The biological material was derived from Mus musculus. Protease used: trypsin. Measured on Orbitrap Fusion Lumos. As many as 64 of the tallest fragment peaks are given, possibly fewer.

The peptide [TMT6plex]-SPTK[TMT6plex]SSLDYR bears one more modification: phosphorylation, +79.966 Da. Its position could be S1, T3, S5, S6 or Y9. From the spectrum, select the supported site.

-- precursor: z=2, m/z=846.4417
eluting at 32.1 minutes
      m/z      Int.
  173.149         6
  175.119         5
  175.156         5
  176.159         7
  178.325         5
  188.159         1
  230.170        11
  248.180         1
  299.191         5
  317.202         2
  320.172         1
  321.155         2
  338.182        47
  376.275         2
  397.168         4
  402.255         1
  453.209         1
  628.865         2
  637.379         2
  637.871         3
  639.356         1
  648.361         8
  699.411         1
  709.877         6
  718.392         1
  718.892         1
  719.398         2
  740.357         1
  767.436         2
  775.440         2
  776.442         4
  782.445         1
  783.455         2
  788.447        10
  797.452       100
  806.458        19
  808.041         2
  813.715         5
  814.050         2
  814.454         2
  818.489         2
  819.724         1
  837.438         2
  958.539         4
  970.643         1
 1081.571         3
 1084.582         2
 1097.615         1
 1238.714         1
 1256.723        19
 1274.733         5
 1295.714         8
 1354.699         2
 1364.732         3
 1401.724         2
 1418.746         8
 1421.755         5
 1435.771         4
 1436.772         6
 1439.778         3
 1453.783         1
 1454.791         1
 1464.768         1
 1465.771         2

The peptide is [TMT6plex]-S[Phospho]PTK[TMT6plex]SSLDYR; the site is S1. b1 at 397.168, y9++ at 648.361 and y9 at 1295.714: consistent with S1, not with T3. Ion evidence (b1 at 397.168, y9++ at 648.361 and y9 at 1295.714) fits S1, not S5. The assignment to S1 agrees with b1 at 397.168, y9++ at 648.361 and y9 at 1295.714, while the assignment to S6 does not.

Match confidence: 99%
Fragment annotation: y1 = 175.119, y2 = 338.182, y3 = 453.209, y6 = 740.357, y7 = 1097.615, y9 = 1295.714, y9++ = 648.361, b1 = 397.168, b8 = 1354.699, y2-H2O = 320.172, y2-NH3 = 321.155, y9-H2O++ = 639.356, b8-H3PO4 = 1256.723, b8-H3PO4++ = 628.865, precursor-H3PO4++ = 797.452, precursor-H2O++ = 837.438, whole tag = 230.170